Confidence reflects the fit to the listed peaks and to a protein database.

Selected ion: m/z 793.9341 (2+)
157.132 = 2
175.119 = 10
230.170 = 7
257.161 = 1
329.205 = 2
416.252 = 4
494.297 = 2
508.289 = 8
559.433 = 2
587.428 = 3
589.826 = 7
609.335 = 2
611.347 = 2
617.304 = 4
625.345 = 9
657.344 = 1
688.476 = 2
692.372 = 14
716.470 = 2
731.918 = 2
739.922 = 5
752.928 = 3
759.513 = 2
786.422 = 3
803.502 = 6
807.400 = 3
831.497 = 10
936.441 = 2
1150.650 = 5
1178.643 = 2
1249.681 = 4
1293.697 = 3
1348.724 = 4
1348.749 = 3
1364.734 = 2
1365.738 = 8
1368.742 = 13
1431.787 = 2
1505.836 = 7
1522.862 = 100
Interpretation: [+229.1629]-K[+229.1629]EDM[+15.9949]TYAVR
Reliability: near certain
Next best: none
PTMs: a TMT 6/10/11-plex tag on the N-terminus, a TMT 6/10/11-plex tag on K1 and oxidation on M4
Monoisotopic mass: 1585.8540 Da
Precursor mass error: -0.2 ppm
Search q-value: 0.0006
Protein's organism: Mus musculus
Residues whose order the peaks leave open: Y6-A7
Ion assignments:
157.132 = 2 ?
175.119 = 10 y1
230.170 = 7 tag ion
257.161 = 1 y2-NH3
329.205 = 2 ?
416.252 = 4 ?
494.297 = 2 ?
508.289 = 8 y4
559.433 = 2 a1
587.428 = 3 b1
589.826 = 7 ?
609.335 = 2 y5
611.347 = 2 ?
617.304 = 4 ?
625.345 = 9 ?
657.344 = 1 b7++
688.476 = 2 a2
692.372 = 14 y6-CH4SO
716.470 = 2 b2
731.918 = 2 ?
739.922 = 5 ?
752.928 = 3 ?
759.513 = 2 ?
786.422 = 3 ?
803.502 = 6 a3
807.400 = 3 y7-CH4SO
831.497 = 10 b3
936.441 = 2 y8-CH4SO
1150.650 = 5 ?
1178.643 = 2 b6-CH4SO
1249.681 = 4 b7-CH4SO
1293.697 = 3 ?
1348.724 = 4 ?
1348.749 = 3 b8-CH4SO
1364.734 = 2 ?
1365.738 = 8 ?
1368.742 = 13 ?
1431.787 = 2 ?
1505.836 = 7 ?
1522.862 = 100 ?

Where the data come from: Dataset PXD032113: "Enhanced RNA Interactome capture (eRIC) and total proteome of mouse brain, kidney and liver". Origin (species): Mus musculus. Sample details: strain: C57BL/6J; genotype: wild type. Cleaved with trypsin. These spectra were measured on Orbitrap Fusion Lumos.